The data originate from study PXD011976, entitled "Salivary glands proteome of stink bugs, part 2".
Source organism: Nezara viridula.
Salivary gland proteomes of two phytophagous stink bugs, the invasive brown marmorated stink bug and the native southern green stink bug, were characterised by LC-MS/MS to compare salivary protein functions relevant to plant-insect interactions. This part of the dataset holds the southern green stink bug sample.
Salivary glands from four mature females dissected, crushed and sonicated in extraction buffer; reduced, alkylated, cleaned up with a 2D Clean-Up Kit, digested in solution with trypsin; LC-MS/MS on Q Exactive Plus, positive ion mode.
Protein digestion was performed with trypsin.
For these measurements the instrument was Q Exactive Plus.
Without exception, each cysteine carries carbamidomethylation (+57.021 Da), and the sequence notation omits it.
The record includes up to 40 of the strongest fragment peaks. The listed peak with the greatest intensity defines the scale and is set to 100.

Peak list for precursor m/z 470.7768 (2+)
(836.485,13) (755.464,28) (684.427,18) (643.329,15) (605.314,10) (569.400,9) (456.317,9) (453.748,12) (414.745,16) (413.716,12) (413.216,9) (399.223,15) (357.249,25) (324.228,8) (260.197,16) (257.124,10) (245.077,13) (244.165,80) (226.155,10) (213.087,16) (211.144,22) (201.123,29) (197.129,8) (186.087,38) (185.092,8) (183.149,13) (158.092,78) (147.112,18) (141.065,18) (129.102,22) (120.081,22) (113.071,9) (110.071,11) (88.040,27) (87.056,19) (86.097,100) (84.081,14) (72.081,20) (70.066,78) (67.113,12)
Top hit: NAADLVLPK
Confidence: 0.99
Modifications: none | Calculated monoisotopic mass: 939.5389 Da | Precursor mass error: +0.1 ppm | Matched intensity: 72% | Backbone bonds with an ion: 7 of 8 | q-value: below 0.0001 | Source protein: Uncharacterized protein (NEZAVI_LOCUS12289, A0A9P0HJG1) | Protein's organism: Nezara viridula | Precursor neutral mass: 939.539 Da | Residues the ladder does not order: N1-A2
Fragment matches:
| m/z | ion |
|---|---|
| 147.11 | y1+ |
| 244.17 | y2+ |
| 357.25 | y3+ |
| 456.32 | y4+ |
| 569.40 | y5+ |
| 684.43 | y6+ |
| 755.46 | y7+ |
| 186.09 | b2+ |
| 257.12 | b3+ |
| 129.10 | y1-H2O+ |
| 226.16 | y2-H2O+ |
| 87.06 | a1+ |
| 158.09 | a2+ |
| 183.15 | internal-LP-CO |
| 211.14 | internal-LP |
| 399.22 | internal-ADLV |
| 70.07 | imm. P |
| 72.08 | imm. V |
| 84.08 | imm. K-NH3 |
| 86.10 | imm. L/I |
| 88.04 | imm. D |